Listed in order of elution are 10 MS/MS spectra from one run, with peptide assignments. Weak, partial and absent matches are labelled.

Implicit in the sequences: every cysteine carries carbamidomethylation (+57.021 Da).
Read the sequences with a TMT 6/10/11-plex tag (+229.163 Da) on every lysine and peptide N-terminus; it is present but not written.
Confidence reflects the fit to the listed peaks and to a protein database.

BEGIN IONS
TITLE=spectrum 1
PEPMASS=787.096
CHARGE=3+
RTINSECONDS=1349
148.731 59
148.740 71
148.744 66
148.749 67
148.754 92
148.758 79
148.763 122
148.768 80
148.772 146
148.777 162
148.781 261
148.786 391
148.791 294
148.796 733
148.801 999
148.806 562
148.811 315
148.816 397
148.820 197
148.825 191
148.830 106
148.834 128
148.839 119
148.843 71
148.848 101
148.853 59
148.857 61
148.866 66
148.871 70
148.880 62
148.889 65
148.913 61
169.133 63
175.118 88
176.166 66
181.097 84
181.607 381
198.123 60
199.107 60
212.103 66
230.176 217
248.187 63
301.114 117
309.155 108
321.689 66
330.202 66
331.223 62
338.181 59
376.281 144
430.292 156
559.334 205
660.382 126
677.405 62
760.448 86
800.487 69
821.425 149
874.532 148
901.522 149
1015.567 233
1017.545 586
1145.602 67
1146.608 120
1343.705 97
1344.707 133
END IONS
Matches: {"TVETQLNPTQPVNQQIYR isolated at M+1": "good, 95%"}
Protein's organism: Escherichia coli
Ion assignments: y(8) = 1017.545; b(7) = 1015.567; b(3) = 559.334; b(2) = 430.292; b(6) = 901.522; y(6) = 821.425; y(11) iso1 = 1344.707; b(4) = 660.382; y(9) iso1 = 1146.608; y(11) = 1343.705; y(1) = 175.118; y(9) = 1145.602; b(1) = 331.223; y(2) = 338.181

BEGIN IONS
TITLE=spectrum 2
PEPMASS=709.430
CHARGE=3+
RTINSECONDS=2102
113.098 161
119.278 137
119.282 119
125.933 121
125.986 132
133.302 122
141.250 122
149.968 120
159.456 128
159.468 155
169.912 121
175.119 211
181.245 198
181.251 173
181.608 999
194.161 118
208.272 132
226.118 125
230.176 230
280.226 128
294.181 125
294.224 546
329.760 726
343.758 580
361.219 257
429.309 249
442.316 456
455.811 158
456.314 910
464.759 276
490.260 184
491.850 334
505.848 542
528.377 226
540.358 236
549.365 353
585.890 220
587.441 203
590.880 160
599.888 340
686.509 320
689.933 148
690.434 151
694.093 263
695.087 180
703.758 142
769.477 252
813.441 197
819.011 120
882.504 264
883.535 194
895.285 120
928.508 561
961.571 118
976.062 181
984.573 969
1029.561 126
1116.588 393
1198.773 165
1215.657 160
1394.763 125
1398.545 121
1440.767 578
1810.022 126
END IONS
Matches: {"KVPQVSTPT[Formyl]LVEVSR": "good, 85%"}
Ion assignments: b(4)^2 = 456.314; b(2)^2 = 343.758; y(13) = 1440.767; y(8) = 928.508; b(1)^2 = 294.224; b(5)^2 = 505.848; y(10) = 1116.588; b(6)^2 = 549.365; b(7)^2 = 599.888; b(2) = 686.509; y(8)^2 = 464.759; y(3) = 361.219; b(10)^2 = 769.477; b(6)-H2O^2 = 540.358; y(1) = 175.119; b(1) = 587.441; y(7)-H2O = 813.441; b(12)^2 = 883.535; y(4) = 490.260; b(7) = 1198.773; b(7)-H2O^2 = 590.880; y(11) = 1215.657; parent-NH3^3 = 703.758; y(9) = 1029.561; int. PQ = 226.118; b(11)^2 = 819.011

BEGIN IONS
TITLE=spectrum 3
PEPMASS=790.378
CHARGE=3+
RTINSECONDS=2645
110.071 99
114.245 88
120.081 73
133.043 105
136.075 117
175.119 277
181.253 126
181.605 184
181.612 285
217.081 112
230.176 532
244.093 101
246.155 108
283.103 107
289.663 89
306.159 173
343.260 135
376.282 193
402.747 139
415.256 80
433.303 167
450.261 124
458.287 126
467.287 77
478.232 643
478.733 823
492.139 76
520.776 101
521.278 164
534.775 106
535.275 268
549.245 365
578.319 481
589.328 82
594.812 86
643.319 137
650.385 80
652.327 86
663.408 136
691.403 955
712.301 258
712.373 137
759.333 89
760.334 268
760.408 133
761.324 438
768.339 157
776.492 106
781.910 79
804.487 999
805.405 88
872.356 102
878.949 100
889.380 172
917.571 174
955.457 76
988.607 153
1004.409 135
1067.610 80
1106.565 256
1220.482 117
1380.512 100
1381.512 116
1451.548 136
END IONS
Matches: {"GYQLLIACSEDQPDNEMR isolated at M+1": "firm, 99%"}
Protein's organism: Escherichia coli
Ion assignments: b(5) = 804.487; b(4) = 691.403; b(3) = 578.319; y(6) = 761.324; y(4) = 549.245; y(1) = 175.119; b(6) = 917.571; y(2) = 306.159; y(7) = 889.380; b(7) = 988.607; y(12) = 1451.548; y(8) = 1004.409; b(2) = 450.261; y(10) = 1220.482; Imm-Y = 136.075; y(11) iso1 = 1381.512; Imm-C(cam) = 133.043; y(7)-NH3 = 872.356; y(11) = 1380.512; int. CSED = 492.139

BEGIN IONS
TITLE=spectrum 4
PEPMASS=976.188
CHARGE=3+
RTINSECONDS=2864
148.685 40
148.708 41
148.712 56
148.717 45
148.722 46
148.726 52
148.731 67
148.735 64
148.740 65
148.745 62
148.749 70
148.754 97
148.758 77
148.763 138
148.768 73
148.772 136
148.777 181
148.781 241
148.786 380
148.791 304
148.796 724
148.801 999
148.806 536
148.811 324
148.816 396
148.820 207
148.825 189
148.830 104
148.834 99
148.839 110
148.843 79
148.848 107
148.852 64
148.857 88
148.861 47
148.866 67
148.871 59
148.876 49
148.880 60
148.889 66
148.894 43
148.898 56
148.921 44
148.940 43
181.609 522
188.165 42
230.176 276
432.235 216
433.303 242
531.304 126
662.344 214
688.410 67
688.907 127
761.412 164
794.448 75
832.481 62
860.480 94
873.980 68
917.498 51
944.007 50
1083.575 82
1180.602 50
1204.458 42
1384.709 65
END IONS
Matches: {"SDVMVVGFDGTPDGEKAVNDGK isolated at M+2": "good, 90%"}
Protein's organism: Escherichia coli
Ion assignments: y(2) = 433.303; b(2) = 432.235; b(4) = 662.344; b(5) = 761.412; y(9)^2 iso1 = 688.907; b(3) = 531.304; b(6) = 860.480; y(11)^2 = 794.448; y(9)^2 = 688.410; y(6) = 832.481; b(7) = 917.498; b(19)-NH3^2 = 1180.602

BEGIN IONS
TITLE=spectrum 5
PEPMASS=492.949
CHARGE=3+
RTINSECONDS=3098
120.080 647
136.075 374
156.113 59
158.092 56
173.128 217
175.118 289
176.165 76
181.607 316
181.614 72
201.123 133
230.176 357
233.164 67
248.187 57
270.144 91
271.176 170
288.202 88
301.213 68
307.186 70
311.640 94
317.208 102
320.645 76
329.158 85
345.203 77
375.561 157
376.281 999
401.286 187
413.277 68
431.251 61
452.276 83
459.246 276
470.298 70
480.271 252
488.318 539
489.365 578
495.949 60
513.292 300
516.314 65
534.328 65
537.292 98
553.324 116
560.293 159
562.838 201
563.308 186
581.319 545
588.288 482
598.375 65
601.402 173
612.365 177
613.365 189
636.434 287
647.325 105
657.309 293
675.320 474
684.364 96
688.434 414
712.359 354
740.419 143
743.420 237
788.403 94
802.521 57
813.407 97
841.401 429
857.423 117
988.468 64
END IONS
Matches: {"DNESLSLSILR isolated at M+1": "firm, 99%"}
Protein's organism: Escherichia coli
Ion assignments: y(4) = 488.318; b(3) = 588.288; b(4) = 675.320; y(6) = 688.434; b(4)-H2O = 657.309; y(1) = 175.118; y(3) = 401.286; y(5) = 601.402; y(2)-NH3 = 271.176; a(3) = 560.293; b(6)-H2O = 857.423; b(5) = 788.403; y(2) = 288.202; y(1)-NH3 = 158.092

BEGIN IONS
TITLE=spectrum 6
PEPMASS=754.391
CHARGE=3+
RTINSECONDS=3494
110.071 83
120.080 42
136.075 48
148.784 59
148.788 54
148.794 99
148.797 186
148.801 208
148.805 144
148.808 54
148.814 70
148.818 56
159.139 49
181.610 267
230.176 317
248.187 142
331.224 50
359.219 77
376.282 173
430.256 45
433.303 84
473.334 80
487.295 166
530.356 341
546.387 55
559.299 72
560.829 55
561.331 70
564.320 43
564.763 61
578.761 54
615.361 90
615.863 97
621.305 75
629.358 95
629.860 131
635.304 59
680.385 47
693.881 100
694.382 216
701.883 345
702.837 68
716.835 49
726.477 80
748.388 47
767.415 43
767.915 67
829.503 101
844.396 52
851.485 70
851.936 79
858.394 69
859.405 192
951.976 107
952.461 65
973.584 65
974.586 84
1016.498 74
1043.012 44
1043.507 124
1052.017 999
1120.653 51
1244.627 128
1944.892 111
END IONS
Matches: not identified

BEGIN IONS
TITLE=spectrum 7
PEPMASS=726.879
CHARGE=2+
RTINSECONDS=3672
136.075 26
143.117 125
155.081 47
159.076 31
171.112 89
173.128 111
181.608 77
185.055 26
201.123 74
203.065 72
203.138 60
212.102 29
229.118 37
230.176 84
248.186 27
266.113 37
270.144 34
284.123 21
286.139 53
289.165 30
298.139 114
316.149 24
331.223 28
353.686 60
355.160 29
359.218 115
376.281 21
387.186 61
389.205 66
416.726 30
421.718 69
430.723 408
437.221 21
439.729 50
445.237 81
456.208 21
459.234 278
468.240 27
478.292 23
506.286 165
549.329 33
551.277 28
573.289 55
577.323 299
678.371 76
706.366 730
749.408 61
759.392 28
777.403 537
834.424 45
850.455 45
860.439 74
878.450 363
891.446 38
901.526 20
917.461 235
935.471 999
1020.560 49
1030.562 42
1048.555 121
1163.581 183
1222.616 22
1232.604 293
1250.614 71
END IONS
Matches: {"EFAEATGIDSLA": "firm, 99%"}
Protein's organism: Escherichia coli
Ion assignments: b(7) = 935.471; b(4) = 706.366; b(5) = 777.403; b(6) = 878.450; b(3) = 577.323; b(10)-H2O = 1232.604; b(7)-H2O = 917.461; b(9) = 1163.581; b(2) = 506.286; int. GI-CO = 143.117; b(8) = 1048.555; b(1) = 359.218; int. IDS-H2O = 298.139; int. SL-CO = 173.128; int. GI = 171.112; a(4) = 678.371; int. SL = 201.123; b(6)-H2O = 860.439; int. DS = 203.065; b(10) = 1250.614; a(5) = 749.408; y(4)-H2O = 387.186; y(2) = 203.138; int. GID = 286.139; a(8) = 1020.560; a(6) = 850.455; int. ID = 229.118; a(3) = 549.329; int. TG = 159.076; b(5)-H2O = 759.392; a(1) = 331.223; int. DS-H2O = 185.055; int. IDS = 316.149; a(2) = 478.292; a(10) = 1222.616

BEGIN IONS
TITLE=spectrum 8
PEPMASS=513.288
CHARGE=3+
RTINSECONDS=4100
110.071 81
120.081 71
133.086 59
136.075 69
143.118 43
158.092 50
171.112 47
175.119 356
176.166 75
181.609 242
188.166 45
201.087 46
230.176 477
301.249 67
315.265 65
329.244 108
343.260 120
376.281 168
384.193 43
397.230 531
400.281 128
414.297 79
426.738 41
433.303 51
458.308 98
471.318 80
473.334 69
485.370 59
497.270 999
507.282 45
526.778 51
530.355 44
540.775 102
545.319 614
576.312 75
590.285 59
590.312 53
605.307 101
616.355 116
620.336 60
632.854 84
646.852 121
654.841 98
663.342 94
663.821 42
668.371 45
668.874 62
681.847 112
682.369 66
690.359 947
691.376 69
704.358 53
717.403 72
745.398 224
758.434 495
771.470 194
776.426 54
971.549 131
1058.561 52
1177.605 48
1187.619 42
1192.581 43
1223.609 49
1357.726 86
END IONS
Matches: {"VTDAEIAEVLAR and a sodium ion in place of a proton (+21.982 Da), position not fixed by the fragments": "good, 90%"}
Protein's organism: Escherichia coli
Ion assignments: y(9)^2 = 497.270; y(1) = 175.119; y(7) = 771.470; b(4) = 616.355; y(11)^2 = 605.307; y(4) = 458.308; y(1)-NH3 = 158.092; parent-H2O^3 = 507.282; y(11)-NH3 = 1192.581

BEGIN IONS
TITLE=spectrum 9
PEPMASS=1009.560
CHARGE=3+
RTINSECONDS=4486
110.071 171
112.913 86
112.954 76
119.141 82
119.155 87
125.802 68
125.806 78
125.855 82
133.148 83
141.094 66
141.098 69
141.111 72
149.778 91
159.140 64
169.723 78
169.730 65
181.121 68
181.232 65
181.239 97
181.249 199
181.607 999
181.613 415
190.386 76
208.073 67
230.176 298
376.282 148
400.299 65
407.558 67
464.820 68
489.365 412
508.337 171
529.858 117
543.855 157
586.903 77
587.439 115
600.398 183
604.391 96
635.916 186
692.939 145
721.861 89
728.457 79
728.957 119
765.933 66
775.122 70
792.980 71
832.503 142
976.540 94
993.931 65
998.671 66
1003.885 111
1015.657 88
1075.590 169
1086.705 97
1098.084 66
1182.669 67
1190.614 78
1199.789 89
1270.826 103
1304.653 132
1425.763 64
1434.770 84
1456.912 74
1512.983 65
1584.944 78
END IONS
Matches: {"KVLESAIANAEHN[Deamidated]DGADIDDLK": "fair, 65%", "KVLESAIANAEHNDGADIDDLK isolated at M+1": "speculative, 25%"}
Protein's organism: Escherichia coli
Ion assignments (first sequence): y(2) = 489.365; b(8)^2 = 635.916; b(7)^2 = 600.398; Imm-H = 110.071; b(5)^2 = 508.337; y(8) = 1075.590; b(6)^2 = 543.855; y(1) = 376.282; b(9)^2 = 692.939; y(5) = 832.503; b(10)^2 iso1 = 728.957; b(1) = 587.439; parent-NH3^3 = 1003.885; b(8) = 1270.826; b(6) = 1086.705; y(3) = 604.391; b(14)^2 = 976.540; y(11)^2 = 721.861; b(7) = 1199.789; b(5) = 1015.657; b(10)^2 = 728.457; y(9) = 1190.614; b(11) = 1584.944; b(11)^2 = 792.980; b(4)^2 = 464.820; b(17)^2 = 1098.084; b(3)^2 = 400.299

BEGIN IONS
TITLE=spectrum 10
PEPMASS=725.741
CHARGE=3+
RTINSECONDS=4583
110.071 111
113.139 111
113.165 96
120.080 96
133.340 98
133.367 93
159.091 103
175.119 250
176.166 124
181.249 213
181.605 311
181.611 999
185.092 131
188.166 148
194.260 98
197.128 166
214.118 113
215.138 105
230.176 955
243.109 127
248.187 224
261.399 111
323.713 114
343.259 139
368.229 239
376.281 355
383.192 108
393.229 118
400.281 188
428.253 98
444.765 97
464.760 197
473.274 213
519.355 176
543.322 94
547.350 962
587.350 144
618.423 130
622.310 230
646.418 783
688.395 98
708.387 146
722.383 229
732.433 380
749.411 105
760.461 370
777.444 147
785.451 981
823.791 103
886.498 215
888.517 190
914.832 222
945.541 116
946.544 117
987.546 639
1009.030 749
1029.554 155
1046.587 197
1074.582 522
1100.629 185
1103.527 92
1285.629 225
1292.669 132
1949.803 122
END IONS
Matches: {"LGFVNQGEITTPTTTPIR isolated at M+1": "firm, 99%"}
Ion assignments: y(7) = 785.451; b(3) = 547.350; b(4) = 646.418; y(9) = 987.546; b(8) = 1074.582; b(5) = 760.461; y(1) = 175.119; y(3)-NH3 = 368.229; y(8) = 886.498; a(8) = 1046.587; b(6) = 888.517; b(2) = 400.281; y(10) = 1100.629; a(3) = 519.355; int. IT-H2O = 197.128; y(5) = 587.350; b(1) = 343.259; a(4) = 618.423; int. NQ = 243.109; y(7)^2 = 393.229; b(7) iso1 = 946.544; b(7) = 945.541; int. VN = 214.118; int. IT = 215.138; y(6) = 688.395; Imm-F = 120.080

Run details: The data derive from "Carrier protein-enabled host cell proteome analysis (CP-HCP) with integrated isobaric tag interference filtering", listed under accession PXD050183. The sample was sourced from Escherichia coli. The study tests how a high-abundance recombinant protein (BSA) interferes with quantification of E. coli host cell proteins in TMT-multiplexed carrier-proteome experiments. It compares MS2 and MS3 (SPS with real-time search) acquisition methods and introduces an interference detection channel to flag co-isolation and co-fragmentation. Sample details: strain: DH5-alpha; material: cell lysate digest; medium: LB broth. Cleaved with trypsin. Instrument: Orbitrap Fusion, HCD.